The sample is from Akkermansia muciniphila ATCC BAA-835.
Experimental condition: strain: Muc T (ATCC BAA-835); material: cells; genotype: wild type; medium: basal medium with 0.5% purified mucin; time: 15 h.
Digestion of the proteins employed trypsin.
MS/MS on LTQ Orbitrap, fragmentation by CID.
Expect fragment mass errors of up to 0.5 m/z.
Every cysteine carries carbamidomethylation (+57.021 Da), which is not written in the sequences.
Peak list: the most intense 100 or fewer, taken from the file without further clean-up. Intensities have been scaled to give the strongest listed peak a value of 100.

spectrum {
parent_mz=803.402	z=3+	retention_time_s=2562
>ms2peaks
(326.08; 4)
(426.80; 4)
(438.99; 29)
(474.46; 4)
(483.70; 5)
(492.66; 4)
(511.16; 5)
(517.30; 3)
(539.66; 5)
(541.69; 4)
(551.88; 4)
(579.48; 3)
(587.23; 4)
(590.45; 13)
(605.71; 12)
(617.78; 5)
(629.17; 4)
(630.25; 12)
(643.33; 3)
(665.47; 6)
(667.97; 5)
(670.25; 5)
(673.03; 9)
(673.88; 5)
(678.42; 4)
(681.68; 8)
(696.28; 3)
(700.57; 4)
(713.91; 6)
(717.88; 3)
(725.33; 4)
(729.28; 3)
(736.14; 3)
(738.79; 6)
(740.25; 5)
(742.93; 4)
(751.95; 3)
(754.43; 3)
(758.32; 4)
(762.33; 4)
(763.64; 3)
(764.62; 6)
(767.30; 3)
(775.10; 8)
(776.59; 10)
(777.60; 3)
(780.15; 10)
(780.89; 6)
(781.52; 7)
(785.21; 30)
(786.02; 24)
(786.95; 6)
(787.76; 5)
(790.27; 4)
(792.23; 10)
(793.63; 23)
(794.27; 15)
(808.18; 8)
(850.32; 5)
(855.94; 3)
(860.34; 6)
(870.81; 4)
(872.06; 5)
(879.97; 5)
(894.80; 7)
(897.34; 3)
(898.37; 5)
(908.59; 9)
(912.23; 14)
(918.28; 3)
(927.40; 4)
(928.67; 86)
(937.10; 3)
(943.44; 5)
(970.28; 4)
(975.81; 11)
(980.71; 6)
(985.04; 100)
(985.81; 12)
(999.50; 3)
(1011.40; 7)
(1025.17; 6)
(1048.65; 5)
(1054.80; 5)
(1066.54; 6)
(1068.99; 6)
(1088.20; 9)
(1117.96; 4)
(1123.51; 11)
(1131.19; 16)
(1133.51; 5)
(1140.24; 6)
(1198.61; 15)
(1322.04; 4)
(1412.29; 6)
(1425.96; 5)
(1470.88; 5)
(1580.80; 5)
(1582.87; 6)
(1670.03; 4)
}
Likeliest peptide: LSVSPEDAPDQAEYIQLLYEK
Posterior probability: 45%
Next best: LSVSPEDAPDQAEYIQILYEK [45%]
The sequence fits with Ile and with Leu.
Observed mass: 2407.184 Da
Ion assignments for the first candidate: y3+ (438.99), y5+ (665.47), y6+ (793.63), y9+ (1198.61), b12++ (605.71), b17++ (928.67), b18++ (985.04)